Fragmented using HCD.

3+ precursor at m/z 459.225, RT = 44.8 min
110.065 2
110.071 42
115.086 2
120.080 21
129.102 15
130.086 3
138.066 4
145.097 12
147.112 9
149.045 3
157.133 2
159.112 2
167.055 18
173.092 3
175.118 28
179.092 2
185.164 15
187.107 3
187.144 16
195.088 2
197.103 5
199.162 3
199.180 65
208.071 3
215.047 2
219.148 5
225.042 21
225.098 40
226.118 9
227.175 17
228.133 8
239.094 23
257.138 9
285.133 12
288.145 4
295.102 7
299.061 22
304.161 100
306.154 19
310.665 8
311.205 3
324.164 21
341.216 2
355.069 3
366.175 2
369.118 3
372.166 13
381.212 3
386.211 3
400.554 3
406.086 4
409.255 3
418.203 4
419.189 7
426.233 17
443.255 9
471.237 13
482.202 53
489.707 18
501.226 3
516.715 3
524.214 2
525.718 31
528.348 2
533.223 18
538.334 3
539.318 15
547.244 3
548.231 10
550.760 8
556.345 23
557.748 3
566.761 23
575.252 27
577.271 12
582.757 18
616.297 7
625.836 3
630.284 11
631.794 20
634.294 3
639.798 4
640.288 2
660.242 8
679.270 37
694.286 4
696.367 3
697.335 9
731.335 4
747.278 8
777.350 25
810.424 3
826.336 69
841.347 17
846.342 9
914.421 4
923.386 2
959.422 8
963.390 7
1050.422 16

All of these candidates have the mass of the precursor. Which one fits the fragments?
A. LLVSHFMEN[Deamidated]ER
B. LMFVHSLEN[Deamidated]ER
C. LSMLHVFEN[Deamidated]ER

A, i.e. LLVSHFMEN[Deamidated]ER. The b and y ion matches total 13 for A, 5 for B and 5 for C.

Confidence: 99%
Peak assignments:
175.118 → y1
304.161 → y2
419.189 → y3
548.231 → y4
679.270 → y5
826.336 → y6
963.390 → y7
482.202 → y7++
1050.422 → y8
525.718 → y8++
575.252 → y9++
631.794 → y10++
227.175 → b2
516.715 → y8-H2O++
810.424 → b7-H2O
199.180 → a2
159.112 → internal VS-CO
187.107 → internal VS
197.103 → internal SH-CO
225.098 → internal SH
257.138 → internal HF-CO
285.133 → internal HF
306.154 → internal VSH-H2O
324.164 → internal VSH
372.166 → internal SHF
471.237 → internal VSHF
110.071 → immonium H
120.080 → immonium F